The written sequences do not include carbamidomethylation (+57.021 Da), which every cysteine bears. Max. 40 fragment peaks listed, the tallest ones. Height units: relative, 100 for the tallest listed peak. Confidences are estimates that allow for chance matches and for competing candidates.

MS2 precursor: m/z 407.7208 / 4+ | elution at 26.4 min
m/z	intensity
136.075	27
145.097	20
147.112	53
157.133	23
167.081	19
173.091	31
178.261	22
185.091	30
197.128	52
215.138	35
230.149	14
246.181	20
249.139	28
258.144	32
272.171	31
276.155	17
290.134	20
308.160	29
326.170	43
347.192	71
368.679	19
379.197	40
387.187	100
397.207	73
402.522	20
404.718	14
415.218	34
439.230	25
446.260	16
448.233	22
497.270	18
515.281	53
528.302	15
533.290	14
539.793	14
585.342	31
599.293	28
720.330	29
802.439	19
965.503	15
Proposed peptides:
  TKENVVHSVTSVAEK, very strong
Formula: C69H118N20O25; Monoisotopic mass: 1626.8577 Da; Bond coverage: 8 of 14; Stretches of unproven order: T1-K2, E3-H7, V9-T10
Fragment annotation: 147.112 y1, 230.149 b2, 258.144 y2-18, 276.155 y2, 347.192 y3, 387.187 int(SVAE), 404.718 b7^2+, 439.230 b8-18^2+, 446.260 y4, 448.233 b8^2+, 515.281 y5-18, 533.290 y5

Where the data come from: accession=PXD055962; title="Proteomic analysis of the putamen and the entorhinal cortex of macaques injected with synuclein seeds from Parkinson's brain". Sample conditions: organism: Papio (baboon). The protease here was trypsin. Mass spectrometer Orbitrap Fusion Lumos, fragmentation HCD.